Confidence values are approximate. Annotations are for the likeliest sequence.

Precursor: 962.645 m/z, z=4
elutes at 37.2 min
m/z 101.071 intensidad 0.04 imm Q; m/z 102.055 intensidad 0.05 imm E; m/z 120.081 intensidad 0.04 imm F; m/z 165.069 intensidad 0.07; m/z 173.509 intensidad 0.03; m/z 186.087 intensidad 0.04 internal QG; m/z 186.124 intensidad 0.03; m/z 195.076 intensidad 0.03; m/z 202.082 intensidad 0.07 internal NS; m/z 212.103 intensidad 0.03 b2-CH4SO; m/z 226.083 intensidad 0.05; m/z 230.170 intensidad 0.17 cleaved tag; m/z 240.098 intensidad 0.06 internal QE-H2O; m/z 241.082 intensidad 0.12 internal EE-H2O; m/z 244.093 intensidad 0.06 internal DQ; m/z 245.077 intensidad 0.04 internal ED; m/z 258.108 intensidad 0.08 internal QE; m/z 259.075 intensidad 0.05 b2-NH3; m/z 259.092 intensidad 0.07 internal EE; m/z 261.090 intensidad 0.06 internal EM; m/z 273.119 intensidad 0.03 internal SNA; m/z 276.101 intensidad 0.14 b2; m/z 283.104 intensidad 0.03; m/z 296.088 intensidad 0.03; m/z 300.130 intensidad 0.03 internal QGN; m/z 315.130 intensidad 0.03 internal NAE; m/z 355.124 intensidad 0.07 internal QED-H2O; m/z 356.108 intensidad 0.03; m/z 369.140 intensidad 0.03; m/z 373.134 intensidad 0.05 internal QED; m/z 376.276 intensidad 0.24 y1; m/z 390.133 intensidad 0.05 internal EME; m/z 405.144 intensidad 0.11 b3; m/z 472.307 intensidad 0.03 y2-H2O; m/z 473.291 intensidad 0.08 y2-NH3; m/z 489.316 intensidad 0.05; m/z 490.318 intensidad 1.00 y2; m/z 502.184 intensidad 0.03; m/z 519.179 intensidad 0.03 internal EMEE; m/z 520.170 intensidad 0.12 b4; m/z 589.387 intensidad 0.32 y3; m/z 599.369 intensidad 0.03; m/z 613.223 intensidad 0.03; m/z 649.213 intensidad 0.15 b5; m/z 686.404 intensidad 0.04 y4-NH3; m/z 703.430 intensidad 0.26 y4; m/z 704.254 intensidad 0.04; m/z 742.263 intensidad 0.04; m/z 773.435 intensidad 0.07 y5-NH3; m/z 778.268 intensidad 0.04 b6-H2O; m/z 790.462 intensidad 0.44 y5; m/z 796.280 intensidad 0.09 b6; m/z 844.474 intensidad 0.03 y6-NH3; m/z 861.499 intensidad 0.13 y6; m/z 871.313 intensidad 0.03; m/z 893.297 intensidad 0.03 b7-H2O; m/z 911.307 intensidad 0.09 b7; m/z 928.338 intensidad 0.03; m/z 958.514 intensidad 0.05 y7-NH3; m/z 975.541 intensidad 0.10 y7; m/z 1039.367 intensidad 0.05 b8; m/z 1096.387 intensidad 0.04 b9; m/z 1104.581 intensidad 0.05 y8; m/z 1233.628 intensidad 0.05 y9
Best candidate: M[+15.9949]QEDEFDQGNQEQEDNSNAEMEEENASNVNK[+229.1629] (0.99)
PTMs: oxidation on M1 and a TMT 6/10/11-plex tag on K31; Formula: C148[13C]4H232N43[15N]O69S2; Theoretical neutral mass: 3846.5544 Da; Matched intensity: 89%; Bonds covered: 17 of 30; From protein: SPARC-like protein 1 (SPARCL1, Q14515); Protein positions: 256-286; Organism: Homo sapiens; Order not shown by the fragments: M1-Q2, N10-E22

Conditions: Sample origin: Homo sapiens. The sample: material: pituitary tumour tissue; clinical group: non-functioning pituitary tumour; extract: TiO2 phosphopeptide enrichment; tmt channels: non-invasive/non-recurrent (126), invasive (127, 129), recurrent (130); fraction: bRPLC fraction 7. Protease: trypsin. The spectra come from LTQ Orbitrap, and fragmentation was by HCD.